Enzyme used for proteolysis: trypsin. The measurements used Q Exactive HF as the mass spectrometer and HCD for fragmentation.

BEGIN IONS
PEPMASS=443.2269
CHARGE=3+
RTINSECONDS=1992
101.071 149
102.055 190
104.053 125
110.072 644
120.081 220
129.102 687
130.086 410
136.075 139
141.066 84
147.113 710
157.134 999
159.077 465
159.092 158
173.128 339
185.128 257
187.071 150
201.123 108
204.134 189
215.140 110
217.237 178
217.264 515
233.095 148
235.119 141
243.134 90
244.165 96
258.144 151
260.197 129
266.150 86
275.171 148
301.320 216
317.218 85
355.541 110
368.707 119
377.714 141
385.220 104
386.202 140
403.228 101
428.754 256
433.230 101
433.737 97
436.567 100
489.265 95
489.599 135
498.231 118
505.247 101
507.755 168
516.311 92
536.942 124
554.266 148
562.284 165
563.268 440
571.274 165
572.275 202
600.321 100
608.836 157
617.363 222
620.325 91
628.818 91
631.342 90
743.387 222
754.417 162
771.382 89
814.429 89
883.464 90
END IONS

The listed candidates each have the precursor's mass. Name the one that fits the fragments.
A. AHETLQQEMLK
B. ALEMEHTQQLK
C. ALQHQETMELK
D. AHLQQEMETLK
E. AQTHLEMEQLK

Choice B, ALEMEHTQQLK.

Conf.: secure
Peak labels: 147.113 y1, 260.197 y2, 516.311 y4, 617.363 y5, 754.417 y6, 377.714 y6 2+, 883.464 y7, 507.755 y8 2+, 572.275 y9 2+, 628.818 y10 2+, 185.128 b2, 129.102 y1-H2O, 130.086 y1-NH3, 368.707 y6-H2O 2+, 433.230 y7-H2O 2+, 563.268 y9-H2O 2+, 157.134 a2, 215.140 int(LE-CO), 243.134 int(LE), 101.071 imm(Q), 102.055 imm(E), 104.053 imm(M), 110.072 imm(H)